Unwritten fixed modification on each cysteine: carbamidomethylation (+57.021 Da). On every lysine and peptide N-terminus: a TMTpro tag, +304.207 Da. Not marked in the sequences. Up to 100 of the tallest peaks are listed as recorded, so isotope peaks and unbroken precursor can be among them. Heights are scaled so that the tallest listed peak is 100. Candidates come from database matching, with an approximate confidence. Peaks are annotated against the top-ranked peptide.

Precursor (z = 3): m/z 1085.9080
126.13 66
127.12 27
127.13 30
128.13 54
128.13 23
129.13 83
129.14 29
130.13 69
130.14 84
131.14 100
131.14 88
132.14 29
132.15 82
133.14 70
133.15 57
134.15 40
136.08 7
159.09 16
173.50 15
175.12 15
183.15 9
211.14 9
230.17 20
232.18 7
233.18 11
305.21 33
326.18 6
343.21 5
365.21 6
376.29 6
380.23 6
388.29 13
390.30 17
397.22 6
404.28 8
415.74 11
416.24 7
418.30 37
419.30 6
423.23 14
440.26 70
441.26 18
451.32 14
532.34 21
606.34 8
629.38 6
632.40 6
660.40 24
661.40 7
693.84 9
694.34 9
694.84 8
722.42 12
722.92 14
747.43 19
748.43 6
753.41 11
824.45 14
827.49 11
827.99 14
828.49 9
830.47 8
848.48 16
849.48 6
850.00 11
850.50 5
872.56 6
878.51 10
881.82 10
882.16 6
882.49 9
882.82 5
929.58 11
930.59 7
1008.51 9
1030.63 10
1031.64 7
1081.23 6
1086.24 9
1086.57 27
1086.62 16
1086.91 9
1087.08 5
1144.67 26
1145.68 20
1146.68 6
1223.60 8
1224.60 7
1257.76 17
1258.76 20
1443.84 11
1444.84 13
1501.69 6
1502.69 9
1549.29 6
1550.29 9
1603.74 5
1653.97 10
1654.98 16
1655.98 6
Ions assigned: 175.12 y1 +R, 343.21 y3 +PA, 440.26 y4 +P, 872.56 y5 +K, 929.58 y6 +G, 1030.63 y7 +T, 1144.67 y8 +N, 1257.76 y9 +L, 629.38 y9^2, 1443.84 y10 +W, 722.42 y10^2, 1653.97 y12 +PL, 827.49 y12^2, 418.30 b1 +L, 532.34 b2 +N, 660.40 b3 +Q, 747.43 b4 +S, 848.48 b5 +T, 1008.51 b6 +C, 1223.60 b8 +TN, 1501.69 b10 +YD, 326.18 y3-17, 423.23 y4-17, 830.47 b5-18, 390.30 a1, 632.40 a3, 183.15 internal PL-28, 211.14 internal PL, 397.22 internal PLW, 136.08 imm(Y), 159.09 imm(W), 305.21 intact tag, 126.13 reporter ion, 127.12 reporter ion, 127.13 reporter ion, 128.13 reporter ion, 128.13 reporter ion, 129.13 reporter ion, 129.14 reporter ion, 130.13 reporter ion, 130.14 reporter ion, 131.14 reporter ion, 131.14 reporter ion, 132.14 reporter ion, 132.15 reporter ion, 133.14 reporter ion, 133.15 reporter ion, 134.15 reporter ion, 419.30 b1+i, 441.26 y4+i, 661.40 b3+i, 722.92 y10^2+i, 748.43 b4+i, 827.99 y12^2+i, 828.49 y12^2+2i, 849.48 b5+i, 930.59 y6+i, 1031.64 y7+i, 1145.68 y8+i, 1146.68 y8+2i, 1224.60 b8+i, 1258.76 y9+i, 1444.84 y10+i, 1502.69 b10+i, 1654.98 y12+i, 1655.98 y12+2i
Best candidate: LNQSTCTNYDTPLWLNTGKPPAR, very strong
PTMs: only the fixed ones | Elemental formula: C131[13C]14H229N35[15N]4O43S | Monoisotopic mass: 3254.7003 Da | Precursor error: +0.6 ppm | Matched intensity: 83% | Protein's organism: Rattus norvegicus | Stretches of unproven order: T7-N8, Y9-D10, P12-L13, P21-A22

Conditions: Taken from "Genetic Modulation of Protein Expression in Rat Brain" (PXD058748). Species sampled: Rattus norvegicus. The sample: material: whole brain. Cleavage enzyme: trypsin. Instrument: Orbitrap Fusion (fragmentation by HCD).